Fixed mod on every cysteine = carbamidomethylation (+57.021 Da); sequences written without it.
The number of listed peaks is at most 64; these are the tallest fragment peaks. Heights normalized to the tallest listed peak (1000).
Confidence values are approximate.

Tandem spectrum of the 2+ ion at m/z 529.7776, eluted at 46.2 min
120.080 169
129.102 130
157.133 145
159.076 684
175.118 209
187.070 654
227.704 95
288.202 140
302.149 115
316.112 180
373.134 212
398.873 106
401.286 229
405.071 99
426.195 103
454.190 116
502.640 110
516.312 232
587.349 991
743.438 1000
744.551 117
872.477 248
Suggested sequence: DAEGVADLLR
Chance of being right: 99%
Close rivals: none
Molecular formula: C44H75N13O17
Error: +0.2 ppm
Explained intensity: 80%
Backbone bonds with an ion: 8 of 9
Residues whose order the peaks leave open: D1-A2
Peak assignments:
159.076 a2
175.118 y1
187.070 b2
288.202 y2
316.112 b3
373.134 b4
401.286 y3
454.190 b5-H2O
516.312 y4
587.349 y5
743.438 y7
872.477 y8

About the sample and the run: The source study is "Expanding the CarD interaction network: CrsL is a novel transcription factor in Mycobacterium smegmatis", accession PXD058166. Source species: Mycolicibacterium smegmatis. Conditions of this sample: material: cells; genotype: CarD-FLAG; treatment: anhydrotetracycline induction; dose: 1 ng/mL anhydrotetracycline; time: stationary phase (24 h); medium: Middlebrook 7H9 with 0.2% glycerol and 0.05% Tween 80; extract: anti-FLAG immunoprecipitation eluate. Protease used: trypsin. Measured on Orbitrap Fusion Lumos (HCD).